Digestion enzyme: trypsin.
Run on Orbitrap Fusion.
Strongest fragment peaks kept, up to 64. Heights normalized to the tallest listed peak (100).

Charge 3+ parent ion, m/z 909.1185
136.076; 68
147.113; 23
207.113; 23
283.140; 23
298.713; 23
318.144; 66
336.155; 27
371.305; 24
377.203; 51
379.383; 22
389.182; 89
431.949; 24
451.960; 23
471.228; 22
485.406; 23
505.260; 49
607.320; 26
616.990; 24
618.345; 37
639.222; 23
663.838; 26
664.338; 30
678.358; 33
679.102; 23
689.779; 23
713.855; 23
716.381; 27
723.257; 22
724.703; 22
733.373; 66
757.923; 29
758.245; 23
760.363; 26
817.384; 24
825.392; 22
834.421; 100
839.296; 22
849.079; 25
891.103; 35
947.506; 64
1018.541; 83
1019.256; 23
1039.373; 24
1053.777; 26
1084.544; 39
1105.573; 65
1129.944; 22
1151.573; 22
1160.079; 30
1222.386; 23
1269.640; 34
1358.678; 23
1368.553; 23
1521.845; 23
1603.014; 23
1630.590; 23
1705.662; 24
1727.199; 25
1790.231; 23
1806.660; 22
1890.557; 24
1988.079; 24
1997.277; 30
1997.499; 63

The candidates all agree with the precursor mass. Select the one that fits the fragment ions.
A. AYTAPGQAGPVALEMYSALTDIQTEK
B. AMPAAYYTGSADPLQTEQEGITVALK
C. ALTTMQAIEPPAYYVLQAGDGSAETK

A (AYTAPGQAGPVALEMYSALTDIQTEK). Matched b and y ion counts: 14 for A, 1 for B and 2 for C.

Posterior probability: 99%
Peak assignments: 136.076 [imm(Y)], 147.113 [y1+], 207.113 [a2+], 283.140 [int. PGQ], 318.144 [b3-H2O+], 336.155 [b3+], 377.203 [y3+], 389.182 [b4-H2O+], 505.260 [y4+], 618.345 [y5+], 733.373 [y6+], 760.363 [b8+], 817.384 [b9+], 834.421 [y7+], 947.506 [y8+], 1018.541 [y9+], 1084.544 [b12+], 1105.573 [y10+], 1151.573 [y22-NH3++], 1160.079 [y22++]